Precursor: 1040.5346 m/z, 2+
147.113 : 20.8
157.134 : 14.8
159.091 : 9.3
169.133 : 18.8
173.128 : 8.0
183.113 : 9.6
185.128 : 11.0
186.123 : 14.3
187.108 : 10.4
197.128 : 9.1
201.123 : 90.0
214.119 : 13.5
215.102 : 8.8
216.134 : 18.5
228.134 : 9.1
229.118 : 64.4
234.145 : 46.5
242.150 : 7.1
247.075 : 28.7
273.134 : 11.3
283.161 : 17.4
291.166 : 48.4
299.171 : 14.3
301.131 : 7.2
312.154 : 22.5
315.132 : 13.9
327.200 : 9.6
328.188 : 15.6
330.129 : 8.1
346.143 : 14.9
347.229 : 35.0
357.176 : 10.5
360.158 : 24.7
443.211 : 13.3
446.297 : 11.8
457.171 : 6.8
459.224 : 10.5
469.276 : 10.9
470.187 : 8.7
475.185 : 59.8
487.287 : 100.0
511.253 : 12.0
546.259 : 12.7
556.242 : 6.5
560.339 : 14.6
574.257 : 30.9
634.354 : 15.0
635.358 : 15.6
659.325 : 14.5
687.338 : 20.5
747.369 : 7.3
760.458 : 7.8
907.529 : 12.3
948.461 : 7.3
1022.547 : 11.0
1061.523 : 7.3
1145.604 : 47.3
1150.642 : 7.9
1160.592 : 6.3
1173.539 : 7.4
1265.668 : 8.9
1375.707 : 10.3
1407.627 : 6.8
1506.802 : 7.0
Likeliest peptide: DLMDVLQDKDFSINVISK
Estimated confidence: secure, 99%
Could also be: nothing close
Elemental formula: C91H150N22O31S | Precursor error: -0.6 ppm | Matched intensity: 59% | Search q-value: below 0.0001 | Organism: Priestia megaterium | Order not shown by the fragments: D1-L2
Fragment ions: a2 = 201.123; b2 = 229.118; b4 = 475.185; y2 = 234.145; y3 = 347.229; b5 = 574.257; internal-MD = 247.075; b3 = 360.158; y1 = 147.113; b6 = 687.338; y2-H2O = 216.134; internal-DVL = 328.188; internal-MDV = 346.143; y5 = 560.339; internal-NV-CO = 186.123; internal-NV = 214.119; a5 = 546.259; y8 = 907.529; y4 = 446.297; y9 = 1022.547; internal-LQD = 357.176; internal-LMDV = 459.224; internal-DV-CO = 187.108; y12-H2O = 1375.707; internal-INV = 327.200; internal-IN = 228.134; y11 = 1265.668; internal-DV = 215.102; y10 = 1150.642; y7 = 760.458; b10 = 1173.539; internal-LQ = 242.150; y13 = 1506.802; b12 = 1407.627; b4-H2O = 457.171; b5-H2O = 556.242
Another precursor seems to contribute: ALNWGDYLPVDAQFPVSGK (2+), giving b2 = 185.128; y3 = 291.166; b3 = 299.171; y5 = 487.287; y6 = 634.354

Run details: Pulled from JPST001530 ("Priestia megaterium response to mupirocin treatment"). Source organism: Priestia megaterium NBRC 15308 = ATCC 14581. Recorded for this sample: strain: NBRC 15308 (ATCC 14581). The sample was digested using trypsin. Data acquired on Q Exactive.